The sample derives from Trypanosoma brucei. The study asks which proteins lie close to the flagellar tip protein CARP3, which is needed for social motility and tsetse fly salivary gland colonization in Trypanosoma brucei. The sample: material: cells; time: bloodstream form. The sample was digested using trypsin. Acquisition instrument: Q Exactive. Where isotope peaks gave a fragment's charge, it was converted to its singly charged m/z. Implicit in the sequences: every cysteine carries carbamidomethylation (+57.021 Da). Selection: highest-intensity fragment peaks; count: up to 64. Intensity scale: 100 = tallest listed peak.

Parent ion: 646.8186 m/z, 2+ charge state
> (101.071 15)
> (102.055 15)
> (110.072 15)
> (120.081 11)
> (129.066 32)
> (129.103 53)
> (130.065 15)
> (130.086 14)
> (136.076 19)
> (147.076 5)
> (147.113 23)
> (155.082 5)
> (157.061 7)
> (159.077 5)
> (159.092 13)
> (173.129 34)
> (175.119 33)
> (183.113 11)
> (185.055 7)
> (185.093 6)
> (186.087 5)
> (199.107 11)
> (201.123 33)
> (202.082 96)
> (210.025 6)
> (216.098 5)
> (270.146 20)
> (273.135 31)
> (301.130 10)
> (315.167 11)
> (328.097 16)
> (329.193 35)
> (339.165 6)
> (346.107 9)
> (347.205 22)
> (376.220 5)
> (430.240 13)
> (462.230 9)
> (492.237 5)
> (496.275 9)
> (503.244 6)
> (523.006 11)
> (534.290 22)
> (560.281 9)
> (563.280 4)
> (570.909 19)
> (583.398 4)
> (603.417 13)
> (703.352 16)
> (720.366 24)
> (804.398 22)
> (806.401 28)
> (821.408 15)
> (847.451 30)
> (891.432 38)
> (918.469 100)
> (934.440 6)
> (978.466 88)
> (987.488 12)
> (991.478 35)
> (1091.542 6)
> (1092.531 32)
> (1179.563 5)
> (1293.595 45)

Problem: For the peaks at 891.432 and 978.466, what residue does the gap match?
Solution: Gap: 87.034 | Match: serine (S) | Residue mass: 87.032

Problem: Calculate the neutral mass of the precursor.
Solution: 1291.623 Da, the result of (m/z minus 1.00728) times 2.

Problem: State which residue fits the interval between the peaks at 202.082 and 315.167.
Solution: Delta = 113.085; match: leucine or isoleucine (L/I) (residue mass 113.084).

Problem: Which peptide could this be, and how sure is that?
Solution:
  SNISSTCLTPGR (0.99)

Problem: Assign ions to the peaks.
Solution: 175.119 [y1] | 185.055 [b2-NH3] | 202.082 [b2] | 315.167 [b3] | 329.193 [y3] | 430.240 [y4] | 703.352 [y6] | 804.398 [y7] | 891.432 [y8] | 978.466 [y9] | 1091.542 [y10]

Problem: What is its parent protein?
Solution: Uncharacterized protein (Tb10.70.1030, Q38B16), residues 110 to 121.